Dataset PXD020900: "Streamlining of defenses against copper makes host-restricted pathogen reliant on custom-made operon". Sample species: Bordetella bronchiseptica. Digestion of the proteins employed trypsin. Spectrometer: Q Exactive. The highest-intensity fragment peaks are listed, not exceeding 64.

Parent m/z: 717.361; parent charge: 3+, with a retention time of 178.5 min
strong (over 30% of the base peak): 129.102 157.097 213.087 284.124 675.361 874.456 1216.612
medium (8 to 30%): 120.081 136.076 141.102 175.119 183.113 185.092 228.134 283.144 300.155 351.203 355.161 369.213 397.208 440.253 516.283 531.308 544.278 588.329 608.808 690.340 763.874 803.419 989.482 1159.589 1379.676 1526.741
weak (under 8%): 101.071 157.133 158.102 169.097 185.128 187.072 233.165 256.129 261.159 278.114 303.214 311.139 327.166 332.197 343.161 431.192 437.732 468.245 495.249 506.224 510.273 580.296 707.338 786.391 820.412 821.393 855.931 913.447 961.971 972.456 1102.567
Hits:
  GVAPDAIFYGGLDAQSGPMKR: high, 99%
Formula: C95H148N26O29S | Calculated mass: 2149.0626 Da | Matched intensity: 91% | Bond coverage: 18 of 20 | Protein match: Receptor family ligand-binding protein (L490_1822, A0ABR4RCL6) | Protein positions: 250-270 | Protein's organism: Bordetella bronchiseptica | Residues whose order the peaks leave open: G1-V2, P18-M19
Peak labels: Q immonium = 101.071, F immonium = 120.081, a2 = 129.102, Y immonium = 136.076, int AP-CO = 141.102, b2 = 157.097, int AI-CO = 157.133, b2 M+1 = 158.102, int AP = 169.097, y1 = 175.119, int PD-CO = 185.092, int AI = 185.128, int DA = 187.072, int PD = 213.087, b3 = 228.134, int IF-CO = 233.165, int IF = 261.159, int YGG = 278.114, int FY-CO = 283.144, int APD = 284.124, int DAI = 300.155, y2 = 303.214, int FY = 311.139, int AIF = 332.197, int GGLD = 343.161, int APDA = 355.161, int PDAI = 397.208, y8++ = 437.732, y9++ = 495.249, y4 = 531.308, int PDAIF = 544.278, y11++ = 580.296, y5 = 588.329, y12++ = 608.808, y6 = 675.361, y13++ = 690.340, int PDAIFY = 707.338, y14++ = 763.874, y7-NH3 = 786.391, y7 = 803.419, y15++ = 820.412, y16++ = 855.931, y8 = 874.456, y17++ = 913.447, y18++ = 961.971, y9-NH3 = 972.456, y9 = 989.482, y10 = 1102.567, y11 = 1159.589, y12 = 1216.612, y13 = 1379.676, y14 = 1526.741